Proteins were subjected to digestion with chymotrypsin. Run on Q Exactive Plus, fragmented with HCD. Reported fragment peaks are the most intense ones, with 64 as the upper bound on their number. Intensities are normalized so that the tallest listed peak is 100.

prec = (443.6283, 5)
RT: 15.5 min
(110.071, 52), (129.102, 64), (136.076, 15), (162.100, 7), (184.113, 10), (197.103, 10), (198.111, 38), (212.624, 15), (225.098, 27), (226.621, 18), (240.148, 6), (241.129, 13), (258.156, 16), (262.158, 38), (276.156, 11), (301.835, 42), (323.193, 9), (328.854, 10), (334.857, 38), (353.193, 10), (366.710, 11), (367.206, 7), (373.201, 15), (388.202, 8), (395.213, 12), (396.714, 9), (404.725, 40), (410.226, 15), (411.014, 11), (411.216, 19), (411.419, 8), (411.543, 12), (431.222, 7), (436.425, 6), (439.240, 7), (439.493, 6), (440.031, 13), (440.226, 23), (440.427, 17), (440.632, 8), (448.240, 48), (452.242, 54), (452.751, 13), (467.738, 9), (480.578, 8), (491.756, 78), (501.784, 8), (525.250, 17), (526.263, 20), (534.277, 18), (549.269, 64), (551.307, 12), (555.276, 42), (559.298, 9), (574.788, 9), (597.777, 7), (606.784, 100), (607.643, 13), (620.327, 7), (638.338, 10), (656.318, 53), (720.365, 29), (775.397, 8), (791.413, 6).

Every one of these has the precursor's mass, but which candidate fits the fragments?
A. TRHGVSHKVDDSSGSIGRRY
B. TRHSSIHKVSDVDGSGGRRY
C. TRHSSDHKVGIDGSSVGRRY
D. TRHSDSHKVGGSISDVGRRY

TRHGVSHKVDDSSGSIGRRY, choice A. Matched b and y fragment ions: 26 for A, 6 for B, 6 for C and 7 for D.

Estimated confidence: 0.99
Labelled peaks:
- Imm-H, 110.071
- Imm-Y, 136.076
- SH-28 internal, 197.103
- b3^2, 198.111
- SH internal, 225.098
- b4^2, 226.621
- b2-18, 240.148
- b2-17, 241.129
- b2, 258.156
- b5^2, 276.156
- b8^3, 301.835
- b9^3, 334.857
- SHK internal, 353.193
- y6-18^2, 367.206
- b10^3, 373.201
- b7^2, 388.202
- b3, 395.213
- y7^2, 404.725
- b11^3, 411.543
- y8-18^2, 439.240
- parent-18^5, 440.031
- parent-17^5, 440.226
- parent-17^5 M+1, 440.427
- y8^2, 448.240
- b4, 452.242
- y13^3, 480.578
- y9^2, 491.756
- b9^2, 501.784
- y14^3, 526.263
- b5-17, 534.277
- y10^2, 549.269
- b5, 551.307
- b16^3, 555.276
- b10^2, 559.298
- y11-18^2, 597.777
- y11^2, 606.784
- b6-18, 620.327
- b6, 638.338
- y12^2, 656.318
- y13^2, 720.365
- b7, 775.397
- y7-17, 791.413